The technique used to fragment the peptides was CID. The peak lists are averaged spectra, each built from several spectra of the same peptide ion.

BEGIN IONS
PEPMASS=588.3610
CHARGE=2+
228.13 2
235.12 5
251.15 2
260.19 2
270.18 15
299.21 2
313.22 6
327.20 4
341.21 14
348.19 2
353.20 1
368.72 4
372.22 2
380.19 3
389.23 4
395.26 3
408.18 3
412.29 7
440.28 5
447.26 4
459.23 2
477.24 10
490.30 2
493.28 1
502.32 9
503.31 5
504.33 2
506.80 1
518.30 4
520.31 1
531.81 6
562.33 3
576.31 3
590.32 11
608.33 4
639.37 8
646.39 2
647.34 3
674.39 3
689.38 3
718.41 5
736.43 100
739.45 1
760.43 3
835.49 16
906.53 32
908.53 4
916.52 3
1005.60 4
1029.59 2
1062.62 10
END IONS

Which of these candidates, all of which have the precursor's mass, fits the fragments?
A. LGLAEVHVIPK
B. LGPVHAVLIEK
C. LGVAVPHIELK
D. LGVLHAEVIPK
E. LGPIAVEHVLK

Which one? C, LGVAVPHIELK.

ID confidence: very strong
Annotation: y6 at 736.43, y8 at 906.53, y7 at 835.49, b3 at 270.18, b4 at 341.21, int(PHIEL) at 590.32, y10 at 1062.62, int(PHIE) at 477.24, y4 at 502.32, y5 at 639.37, a5 at 412.29, a4 at 313.22, y10^2+ at 531.81, y9^2+ at 503.31, int(PH) at 235.12, b5 at 440.28, y6-H2O at 718.41, int(VPHI) at 447.26, y9 at 1005.60, y3 at 389.23, y6^2+ at 368.72, int(GVAV) at 327.20, b9 at 916.52, b7 at 674.39, int(HIE) at 380.19, a7 at 646.39, y2 at 260.19, int(GVA) at 228.13, int(PHI) at 348.19, b10 at 1029.59, int(HI) at 251.15, int(HIEL) at 493.28